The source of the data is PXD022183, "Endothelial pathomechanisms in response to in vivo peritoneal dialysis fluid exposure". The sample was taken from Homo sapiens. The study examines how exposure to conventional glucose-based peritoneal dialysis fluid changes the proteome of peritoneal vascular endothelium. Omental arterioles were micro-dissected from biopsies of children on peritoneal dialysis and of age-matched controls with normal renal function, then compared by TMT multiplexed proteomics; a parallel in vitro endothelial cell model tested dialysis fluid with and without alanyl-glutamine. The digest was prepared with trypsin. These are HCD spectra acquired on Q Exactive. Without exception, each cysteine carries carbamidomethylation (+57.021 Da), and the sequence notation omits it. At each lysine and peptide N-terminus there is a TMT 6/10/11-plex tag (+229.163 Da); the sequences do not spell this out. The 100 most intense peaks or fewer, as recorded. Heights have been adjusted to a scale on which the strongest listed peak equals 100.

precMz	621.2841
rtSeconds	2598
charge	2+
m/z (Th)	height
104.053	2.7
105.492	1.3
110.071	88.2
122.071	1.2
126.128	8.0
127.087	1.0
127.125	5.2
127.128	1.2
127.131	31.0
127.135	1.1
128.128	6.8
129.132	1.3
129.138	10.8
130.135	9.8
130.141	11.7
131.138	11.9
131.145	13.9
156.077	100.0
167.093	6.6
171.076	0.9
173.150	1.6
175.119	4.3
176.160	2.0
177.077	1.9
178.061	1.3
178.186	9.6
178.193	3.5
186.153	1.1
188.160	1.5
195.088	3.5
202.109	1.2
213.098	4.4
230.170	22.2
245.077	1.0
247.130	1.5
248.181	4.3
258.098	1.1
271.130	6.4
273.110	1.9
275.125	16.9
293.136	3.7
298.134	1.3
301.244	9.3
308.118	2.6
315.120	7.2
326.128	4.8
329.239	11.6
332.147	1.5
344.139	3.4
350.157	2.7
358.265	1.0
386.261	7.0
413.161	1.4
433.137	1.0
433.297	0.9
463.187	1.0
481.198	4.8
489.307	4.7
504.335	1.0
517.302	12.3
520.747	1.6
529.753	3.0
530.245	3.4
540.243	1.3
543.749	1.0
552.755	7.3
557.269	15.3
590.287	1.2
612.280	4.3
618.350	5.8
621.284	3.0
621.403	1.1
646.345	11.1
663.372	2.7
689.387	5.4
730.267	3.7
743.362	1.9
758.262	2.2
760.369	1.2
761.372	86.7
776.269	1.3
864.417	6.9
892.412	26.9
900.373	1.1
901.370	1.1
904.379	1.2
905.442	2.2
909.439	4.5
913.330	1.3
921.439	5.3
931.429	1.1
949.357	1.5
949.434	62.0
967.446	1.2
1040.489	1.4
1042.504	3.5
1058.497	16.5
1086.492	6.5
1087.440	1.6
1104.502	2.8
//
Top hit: VGMEDMGHH
Est. probability: 99%
Modified residues: only the fixed ones; Chemical formula: C48[13C]4H81N14[15N]O16S2; Bonds covered: 8 of 8; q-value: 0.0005; Protein match: Tubulointerstitial nephritis antigen-like (TINAGL1, Q9GZM7); Residues: 459-467; Precursor neutral mass: 1240.554 Da; Residues the ladder does not order: none
Peak assignments: 104.053 (imm. M), 110.071 (imm. H), 126.128 (reporter ion), 127.125 (reporter ion), 127.128 (reporter ion), 127.131 (reporter ion), 127.135 (reporter ion), 128.128 (reporter ion), 129.132 (reporter ion), 129.138 (reporter ion), 130.135 (reporter ion), 130.141 (reporter ion), 131.138 (reporter ion), 131.145 (reporter ion), 156.077 (y1), 167.093 (internal GH-CO), 195.088 (internal GH), 230.170 (intact tag), 245.077 (internal ED), 275.125 (y2-H2O), 293.136 (y2), 301.244 (a1), 326.128 (internal MGH), 329.239 (b1), 332.147 (y3-H2O), 350.157 (y3), 358.265 (a2), 386.261 (b2), 433.137 (internal GMED), 463.187 (y4-H2O), 481.198 (y4), 489.307 (a3), 517.302 (b3), 543.749 (b8++), 612.280 (p-H2O++), 618.350 (a4), 621.284 (p++), 646.345 (b4), 743.362 (b5-H2O), 761.372 (b5), 864.417 (a6), 892.412 (b6), 913.330 (y8), 921.439 (a7), 931.429 (b7-H2O), 949.434 (b7), 1058.497 (a8), 1086.492 (b8)